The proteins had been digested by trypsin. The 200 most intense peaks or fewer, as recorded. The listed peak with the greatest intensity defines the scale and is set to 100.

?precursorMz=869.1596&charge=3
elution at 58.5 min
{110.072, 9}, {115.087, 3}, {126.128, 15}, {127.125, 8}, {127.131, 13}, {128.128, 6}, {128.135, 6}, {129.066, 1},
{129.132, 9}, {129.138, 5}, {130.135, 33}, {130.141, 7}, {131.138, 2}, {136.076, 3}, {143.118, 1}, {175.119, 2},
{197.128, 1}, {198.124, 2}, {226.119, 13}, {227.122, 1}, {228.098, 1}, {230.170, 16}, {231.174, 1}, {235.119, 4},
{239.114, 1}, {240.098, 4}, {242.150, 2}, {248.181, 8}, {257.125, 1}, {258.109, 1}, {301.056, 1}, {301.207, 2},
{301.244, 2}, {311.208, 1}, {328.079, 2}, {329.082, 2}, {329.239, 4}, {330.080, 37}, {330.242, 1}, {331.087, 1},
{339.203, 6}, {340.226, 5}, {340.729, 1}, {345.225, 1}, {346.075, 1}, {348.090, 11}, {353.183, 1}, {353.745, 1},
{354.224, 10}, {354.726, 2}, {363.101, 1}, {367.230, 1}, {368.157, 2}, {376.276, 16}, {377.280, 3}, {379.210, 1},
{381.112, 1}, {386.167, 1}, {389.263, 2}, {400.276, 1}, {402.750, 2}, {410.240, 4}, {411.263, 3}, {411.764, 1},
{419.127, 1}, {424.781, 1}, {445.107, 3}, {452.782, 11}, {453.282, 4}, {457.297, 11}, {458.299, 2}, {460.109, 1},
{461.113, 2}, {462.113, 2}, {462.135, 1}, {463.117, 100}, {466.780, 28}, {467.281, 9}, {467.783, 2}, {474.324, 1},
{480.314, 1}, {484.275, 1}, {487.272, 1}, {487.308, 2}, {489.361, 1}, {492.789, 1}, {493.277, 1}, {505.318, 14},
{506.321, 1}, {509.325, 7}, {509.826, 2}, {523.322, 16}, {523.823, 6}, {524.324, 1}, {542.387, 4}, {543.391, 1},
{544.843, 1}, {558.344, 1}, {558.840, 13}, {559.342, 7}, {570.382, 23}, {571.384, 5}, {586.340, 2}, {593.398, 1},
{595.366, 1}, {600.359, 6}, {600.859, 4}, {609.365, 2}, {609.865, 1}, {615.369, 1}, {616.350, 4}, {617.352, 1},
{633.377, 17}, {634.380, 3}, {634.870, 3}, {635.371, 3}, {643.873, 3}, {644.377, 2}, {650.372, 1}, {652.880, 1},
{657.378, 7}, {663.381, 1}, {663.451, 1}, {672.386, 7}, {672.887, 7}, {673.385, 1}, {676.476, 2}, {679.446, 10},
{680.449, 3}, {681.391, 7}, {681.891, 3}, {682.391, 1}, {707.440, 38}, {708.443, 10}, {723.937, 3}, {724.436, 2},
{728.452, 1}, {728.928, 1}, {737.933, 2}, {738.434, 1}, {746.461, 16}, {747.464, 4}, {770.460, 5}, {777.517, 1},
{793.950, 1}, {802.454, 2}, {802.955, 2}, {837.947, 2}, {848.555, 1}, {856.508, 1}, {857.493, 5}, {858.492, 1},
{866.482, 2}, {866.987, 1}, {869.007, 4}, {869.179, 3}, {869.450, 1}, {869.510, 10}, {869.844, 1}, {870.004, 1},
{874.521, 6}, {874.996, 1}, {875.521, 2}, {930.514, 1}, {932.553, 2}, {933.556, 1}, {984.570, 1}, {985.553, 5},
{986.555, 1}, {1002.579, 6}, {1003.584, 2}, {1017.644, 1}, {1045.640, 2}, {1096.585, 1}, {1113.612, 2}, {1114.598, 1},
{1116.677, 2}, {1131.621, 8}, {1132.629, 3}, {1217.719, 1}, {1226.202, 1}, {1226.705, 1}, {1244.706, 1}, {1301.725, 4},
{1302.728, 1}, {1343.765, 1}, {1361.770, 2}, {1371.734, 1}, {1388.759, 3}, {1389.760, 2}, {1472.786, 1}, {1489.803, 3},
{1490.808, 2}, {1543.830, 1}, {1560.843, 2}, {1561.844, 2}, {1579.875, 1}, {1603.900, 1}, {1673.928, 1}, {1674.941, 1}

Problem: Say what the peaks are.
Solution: y(1) 376.28; y(2) 505.32; y(3) 633.38; y(4) 746.46; y(5) 874.52; y(6) 1002.58; y(7) 1131.62; y(8) 1244.71; y(9) 1301.73; y(10) 1388.76; y(11) 1489.80; y(12) 1560.84; y(13) 1673.93; b(1) 329.24; b(2) 457.30; b(3) 570.38; b(4) 707.44; b(4)^2 354.22; b(5)^2 402.75; b(6) 932.55; b(6)^2 466.78; b(7) 1045.64; b(7)^2 523.32; b(8) 1116.68; b(8)^2 558.84; b(9) 1217.72; b(9)^2 609.37; b(10)^2 652.88; b(11) 1361.77; b(11)^2 681.39; b(12)^2 737.93; b(13) 1603.90; b(13)^2 802.45; b(14)^2 866.48; b(15)^2 930.51; y(2)-H2O 487.31; y(3)-H2O 615.37; y(3)-NH3 616.35; y(4)-H2O 728.45; y(5)-H2O 856.51; y(5)-NH3 857.49; y(6)-H2O 984.57; y(6)-NH3 985.55; y(6)-H2O^2 492.79; y(6)-NH3^2 493.28; y(7)-H2O 1113.61; y(7)-NH3 1114.60; y(10)-NH3 1371.73; y(11)-NH3 1472.79; y(12)-NH3 1543.83; b(9)-H2O^2 600.36; b(10)-H2O^2 643.87; b(11)-H2O 1343.77; b(11)-H2O^2 672.39; b(12)-H2O^2 728.93; a(1) 301.24; a(3) 542.39; a(4) 679.45; a(7) 1017.64; int(PQ-CO) 198.12; int(PQ) 226.12; int(HP) 235.12; int(EQ-H2O) 240.10; int(QL) 242.15; int(QQ) 257.13; int(EQ) 258.11; int(PQL) 339.20; int(EQQ-H2O) 368.16; int(QLH) 379.21; int(EQQ) 386.17; int(PQLA) 410.24; immonium H 110.07; cleaved tag 230.17; tag reporter 126.13; tag reporter 127.13; tag reporter 127.13; tag reporter 128.13; tag reporter 128.14; tag reporter 129.13; tag reporter 129.14; tag reporter 130.14; tag reporter 130.14; tag reporter 131.14; int(PQ)+i 227.12; cleaved tag+i 231.17; b(1)+i 330.24; b(4)^2+i 354.73; y(1)+i 377.28; b(2)+i 458.30; b(6)^2+i 467.28; b(6)^2+2i 467.78; y(2)+i 506.32; b(7)^2+i 523.82; b(7)^2+2i 524.32; a(3)+i 543.39; b(8)^2+i 559.34; b(3)+i 571.38; b(9)-H2O^2+i 600.86; b(9)^2+i 609.87; y(3)-NH3+i 617.35; y(3)+i 634.38; b(10)-H2O^2+i 644.38; b(11)-H2O^2+i 672.89; b(11)-H2O^2+2i 673.39; a(4)+i 680.45; b(11)^2+i 681.89; b(11)^2+2i 682.39; b(4)+i 708.44; b(12)^2+i 738.43; y(4)+i 747.46; b(13)^2+i 802.96; y(5)-NH3+i 858.49; b(14)^2+i 866.99; y(5)+i 875.52; b(6)+i 933.56; y(6)-NH3+i 986.56; y(6)+i 1003.58; y(7)+i 1132.63; y(9)+i 1302.73; y(10)+i 1389.76; y(11)+i 1490.81; y(12)+i 1561.84; y(13)+i 1674.94

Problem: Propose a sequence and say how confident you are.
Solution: {"(tmt)-VQLHPQLATSGIEQQLQEK(tmt)": 0.99}

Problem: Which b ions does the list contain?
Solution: b1, b2, b3, b4, b5, b6, b7, b8, b9, b10, b11, b12, b13, b14 and b15.